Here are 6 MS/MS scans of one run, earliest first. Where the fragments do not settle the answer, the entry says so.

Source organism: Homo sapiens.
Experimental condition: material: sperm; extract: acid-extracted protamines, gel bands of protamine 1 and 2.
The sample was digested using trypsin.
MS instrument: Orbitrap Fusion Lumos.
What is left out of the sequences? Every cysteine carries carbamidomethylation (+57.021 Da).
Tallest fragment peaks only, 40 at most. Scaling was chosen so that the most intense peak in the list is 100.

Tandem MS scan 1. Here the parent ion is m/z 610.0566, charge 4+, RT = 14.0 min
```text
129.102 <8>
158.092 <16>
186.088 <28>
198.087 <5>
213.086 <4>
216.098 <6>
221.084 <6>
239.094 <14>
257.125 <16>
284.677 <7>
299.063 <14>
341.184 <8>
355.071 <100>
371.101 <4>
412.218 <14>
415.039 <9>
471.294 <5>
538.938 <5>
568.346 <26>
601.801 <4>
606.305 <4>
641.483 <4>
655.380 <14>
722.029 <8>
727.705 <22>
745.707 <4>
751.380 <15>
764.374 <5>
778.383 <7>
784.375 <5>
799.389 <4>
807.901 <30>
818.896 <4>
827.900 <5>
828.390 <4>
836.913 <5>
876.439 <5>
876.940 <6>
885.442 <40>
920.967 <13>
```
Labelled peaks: y4 = 471.294; y5 +P = 568.346; y5++ = 284.677; y6 +S = 655.380; y17++ = 836.913; y18++ +P = 885.442; y19++ +A = 920.967; y22+++ +PDK = 727.705; y23+++ +A = 751.380; b2 +NA = 186.088; b3 +A = 257.125; b17++ = 784.375; b18++ +S = 827.900; b24+++ = 764.374; y1-H2O = 129.102; y18-H2O++ = 876.439; y18-NH3++ = 876.940; b18-H2O++ = 818.896; a2 = 158.092; int. SQ-H2O = 198.087; int. PD = 213.086; int. SQ = 216.098; int. PDK = 341.184; int. APDK = 412.218
Proposed peptide: NAAPDKAPGSGDRVSGSSQSPPNLK
How sure: highly likely, 90%
Elemental formula: C100H165N33O38 | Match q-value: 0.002 | Organism: Homo sapiens | Measured neutral mass: 2436.197 Da | Stretches of unproven order: N1-A2, P4-K6, G9-S17, P22-L24

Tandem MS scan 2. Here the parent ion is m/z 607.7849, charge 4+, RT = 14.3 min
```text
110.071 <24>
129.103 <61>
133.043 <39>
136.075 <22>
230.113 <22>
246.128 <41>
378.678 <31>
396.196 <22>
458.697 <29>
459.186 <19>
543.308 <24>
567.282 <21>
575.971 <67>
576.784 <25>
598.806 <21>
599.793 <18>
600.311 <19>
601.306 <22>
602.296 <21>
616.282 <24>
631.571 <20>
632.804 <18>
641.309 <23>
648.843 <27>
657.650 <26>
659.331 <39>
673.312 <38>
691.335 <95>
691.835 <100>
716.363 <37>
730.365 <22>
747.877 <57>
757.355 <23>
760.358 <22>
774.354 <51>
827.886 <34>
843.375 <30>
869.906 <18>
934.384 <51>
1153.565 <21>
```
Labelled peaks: y9++ = 576.784; y11++ +TQ = 691.335; y12++ +I = 747.877; y13++ +C = 827.886; b5 = 616.282; b6 +G = 673.312; b7 +T = 774.354; b8 +C = 934.384; y1-H2O = 129.103; y11-CH4SO++ = 659.331; y14-NH3++ = 869.906; b7-H2O++ = 378.678; b8-H2O++ = 458.697; b8-NH3++ = 459.186; a1 = 133.043; a2 = 246.128; int. TQ = 230.113; y11++ isotope = 691.835
Proposed peptide: CLRGEGTCITQNSQQCM[Oxidation]LKK
How sure: highly likely, 90%
Elemental formula: C95H166N32O34S4 | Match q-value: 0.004 | Organism: Homo sapiens | Measured neutral mass: 2427.110 Da | Stretches of unproven order: C1-E5, T10-Q11, N12-K20

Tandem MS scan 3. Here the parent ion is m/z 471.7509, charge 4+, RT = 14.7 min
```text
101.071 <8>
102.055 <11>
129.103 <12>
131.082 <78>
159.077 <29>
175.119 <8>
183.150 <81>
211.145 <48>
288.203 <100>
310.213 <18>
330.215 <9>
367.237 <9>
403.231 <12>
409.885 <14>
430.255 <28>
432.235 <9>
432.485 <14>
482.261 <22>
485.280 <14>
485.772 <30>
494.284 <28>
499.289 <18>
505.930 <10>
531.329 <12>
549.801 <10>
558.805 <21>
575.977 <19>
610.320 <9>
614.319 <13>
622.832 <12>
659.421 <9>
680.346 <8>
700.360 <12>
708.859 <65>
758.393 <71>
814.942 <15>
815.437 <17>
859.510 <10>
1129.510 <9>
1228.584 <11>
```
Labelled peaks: y1 +R = 175.119; y2 +L = 288.203; y3 +D = 403.231; y4 +K = 531.329; y5 +K = 659.421; y5++ = 330.215; y7++ +AE = 430.255; y8++ +Q = 494.284; y9++ +E = 558.805; y10++ +Q = 622.832; y11++ +D = 680.346; y12++ +G = 708.859; y13++ +V = 758.393; y13+++ = 505.930; y14++ +I = 814.942; y15+++ +P = 575.977; y15++++ = 432.235; b2 +SA = 159.077; y8-H2O++ = 485.280; y8-NH3++ = 485.772; y9-H2O++ = 549.801; y10-NH3++ = 614.319; a2 = 131.082; int. PI-CO = 183.150; int. PI = 211.145; int. PIV = 310.213; int. PIVG = 367.237; int. PIVGD = 482.261; int. PIVGDQ = 610.320; imm. Q = 101.071; imm. E = 102.055; y15++++ isotope = 432.485; y14++ isotope = 815.437
Proposed peptide: SAPIVGDQEQAEKKDLR
How sure: almost certain, 99%
Elemental formula: C79H134N24O29 | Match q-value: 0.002 | Organism: Homo sapiens | Measured neutral mass: 1882.974 Da | Stretches of unproven order: S1-A2, A11-E12

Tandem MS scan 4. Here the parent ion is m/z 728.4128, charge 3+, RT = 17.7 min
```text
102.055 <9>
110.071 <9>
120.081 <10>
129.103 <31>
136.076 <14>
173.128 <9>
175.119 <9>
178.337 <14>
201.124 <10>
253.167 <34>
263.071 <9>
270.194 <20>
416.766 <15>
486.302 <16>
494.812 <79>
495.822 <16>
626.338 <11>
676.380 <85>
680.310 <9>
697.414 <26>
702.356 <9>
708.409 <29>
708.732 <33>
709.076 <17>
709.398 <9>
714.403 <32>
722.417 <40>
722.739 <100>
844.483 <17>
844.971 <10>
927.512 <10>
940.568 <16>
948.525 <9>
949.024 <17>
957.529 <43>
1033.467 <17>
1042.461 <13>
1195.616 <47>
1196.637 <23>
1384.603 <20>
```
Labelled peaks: y1 +R = 175.119; y8++ = 494.812; y14++ = 844.483; y16++ +PE = 957.529; b2 +LR = 270.194; b10 = 1195.616; y8-NH3++ = 486.302; y16-H2O++ = 948.525; y16-NH3++ = 949.024; b2-NH3 = 253.167; prec-H2O+++ = 722.417; prec-NH3+++ = 722.739; int. IS-CO = 173.128; int. IS = 201.124; imm. E = 102.055
Proposed peptide: LRPEPCISLEPRPRPLPR
How sure: about even, 60%
Measured neutral mass: 2182.217 Da

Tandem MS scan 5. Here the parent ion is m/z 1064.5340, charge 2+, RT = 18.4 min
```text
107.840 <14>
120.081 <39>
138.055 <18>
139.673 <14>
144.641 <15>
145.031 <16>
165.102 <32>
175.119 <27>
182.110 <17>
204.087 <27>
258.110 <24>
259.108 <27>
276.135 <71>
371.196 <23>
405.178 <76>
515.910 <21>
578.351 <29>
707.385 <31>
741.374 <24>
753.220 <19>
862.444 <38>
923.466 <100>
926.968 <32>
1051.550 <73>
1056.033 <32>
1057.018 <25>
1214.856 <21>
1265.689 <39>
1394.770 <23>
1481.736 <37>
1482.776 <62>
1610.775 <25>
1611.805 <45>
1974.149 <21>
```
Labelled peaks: y1 +R = 175.119; y4 +FQK = 578.351; y5 +E = 707.385; y7 +SE = 923.466; y8 +K = 1051.550; y10 +TL = 1265.689; y12 +SE = 1481.736; y12++ = 741.374; y13 +E = 1610.775; y14++ +L = 862.444; y15++ +E = 926.968; b2 +FQ = 276.135; b3 +E = 405.178; b2-NH3 = 259.108; prec-NH3++ = 1056.033; int. QE = 258.110; imm. F = 120.081
Proposed peptide: FQELESETLKSEEFQKR
How sure: almost certain, 99%
Elemental formula: C93H146N24O33 | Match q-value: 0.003 | Organism: Homo sapiens | Measured neutral mass: 2127.053 Da | Stretches of unproven order: F1-Q2, S6-E7, T8-L9, S11-E12, F14-K16

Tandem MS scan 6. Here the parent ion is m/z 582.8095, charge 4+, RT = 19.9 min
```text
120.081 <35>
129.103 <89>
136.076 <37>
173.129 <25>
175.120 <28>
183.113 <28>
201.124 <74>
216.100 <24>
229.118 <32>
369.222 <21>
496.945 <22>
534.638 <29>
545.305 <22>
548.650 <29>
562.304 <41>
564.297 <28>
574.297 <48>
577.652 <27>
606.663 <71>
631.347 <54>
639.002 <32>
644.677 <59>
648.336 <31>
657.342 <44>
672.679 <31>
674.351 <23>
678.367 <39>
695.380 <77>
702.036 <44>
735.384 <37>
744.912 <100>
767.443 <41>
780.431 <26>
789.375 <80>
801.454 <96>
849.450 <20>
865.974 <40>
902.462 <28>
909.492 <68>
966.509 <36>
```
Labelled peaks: y1 +R = 175.120; y4 +EQL = 545.305; y5 +E = 674.351; y6 +D = 789.375; y7 +I = 902.462; y17+++ = 672.679; b10++ = 564.297; b12++ +VS = 657.342; b7-NH3 = 780.431; b12-H2O++ = 648.336
Proposed peptide: SKPSQIRDNTVSIIDEEQLR
How sure: highly likely, 90%
Elemental formula: C97H166N30O36 | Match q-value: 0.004 | Organism: Homo sapiens | Measured neutral mass: 2327.209 Da | Stretches of unproven order: S1-P3, S4-T10, V11-S12, E17-L19